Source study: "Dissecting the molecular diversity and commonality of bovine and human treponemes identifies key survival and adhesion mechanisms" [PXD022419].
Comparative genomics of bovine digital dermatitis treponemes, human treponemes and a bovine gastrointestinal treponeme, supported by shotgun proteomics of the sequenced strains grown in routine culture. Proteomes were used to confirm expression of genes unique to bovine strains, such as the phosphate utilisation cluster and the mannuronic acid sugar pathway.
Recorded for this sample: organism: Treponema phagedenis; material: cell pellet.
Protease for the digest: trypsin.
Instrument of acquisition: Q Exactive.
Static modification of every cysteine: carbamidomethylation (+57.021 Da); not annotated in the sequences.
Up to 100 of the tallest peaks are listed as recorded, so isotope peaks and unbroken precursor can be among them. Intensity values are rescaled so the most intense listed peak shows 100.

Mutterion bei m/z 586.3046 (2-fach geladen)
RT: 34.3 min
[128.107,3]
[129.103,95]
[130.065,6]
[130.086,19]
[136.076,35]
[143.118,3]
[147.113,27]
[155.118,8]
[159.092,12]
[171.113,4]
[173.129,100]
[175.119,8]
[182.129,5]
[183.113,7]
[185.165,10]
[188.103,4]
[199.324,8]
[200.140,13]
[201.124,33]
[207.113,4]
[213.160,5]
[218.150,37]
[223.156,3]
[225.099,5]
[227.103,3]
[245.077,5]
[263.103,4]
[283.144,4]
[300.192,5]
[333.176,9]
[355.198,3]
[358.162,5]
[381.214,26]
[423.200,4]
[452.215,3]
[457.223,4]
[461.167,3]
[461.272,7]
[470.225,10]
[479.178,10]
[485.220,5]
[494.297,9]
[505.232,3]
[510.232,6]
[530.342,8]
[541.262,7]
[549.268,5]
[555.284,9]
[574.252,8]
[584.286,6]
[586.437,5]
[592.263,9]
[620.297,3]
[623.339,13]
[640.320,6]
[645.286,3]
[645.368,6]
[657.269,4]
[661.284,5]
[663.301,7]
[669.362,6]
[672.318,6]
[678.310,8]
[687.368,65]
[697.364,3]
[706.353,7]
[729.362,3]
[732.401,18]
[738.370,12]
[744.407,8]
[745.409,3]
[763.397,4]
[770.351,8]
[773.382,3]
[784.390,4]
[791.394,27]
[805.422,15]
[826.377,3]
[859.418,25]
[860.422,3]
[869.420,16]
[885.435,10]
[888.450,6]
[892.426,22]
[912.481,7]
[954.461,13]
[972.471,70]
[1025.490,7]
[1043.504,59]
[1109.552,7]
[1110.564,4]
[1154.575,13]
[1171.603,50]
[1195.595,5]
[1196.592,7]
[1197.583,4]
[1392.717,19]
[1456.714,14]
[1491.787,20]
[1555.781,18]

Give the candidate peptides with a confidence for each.
KASFDELYAK
Reliability: 0.99
Lower-ranked matches: none found

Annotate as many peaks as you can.
| m/z | ion |
|---|---|
| 147.113 | y1 |
| 218.150 | y2 |
| 381.214 | y3 |
| 494.297 | y4 |
| 623.339 | y5 |
| 738.370 | y6 |
| 885.435 | y7 |
| 972.471 | y8 |
| 1043.504 | y9 |
| 200.140 | b2 |
| 549.268 | b5 |
| 678.310 | b6 |
| 791.394 | b7 |
| 954.461 | b8 |
| 1025.490 | b9 |
| 129.103 | y1-H2O |
| 130.086 | y1-NH3 |
| 201.124 | y2-NH3 |
| 182.129 | b2-H2O |
| 183.113 | b2-NH3 |
| 661.284 | b6-NH3 |
| 773.382 | b7-H2O |
| 763.397 | a7 |
| 1171.603 | prec |
| 358.162 | int(DEL) |
| 479.178 | int(SFDE) |
| 505.232 | int(FDEL) |
| 136.076 | imm. Y |
Looks chimeric with: SLVLM(ox)SHLGDPEKDAK/3 at m/z 585.97, with b3 300.192, y3 333.176, y4 461.272, y6 687.368, y8 859.418, y10 1109.552, y11 1196.592, y13 1456.714, y14 1555.781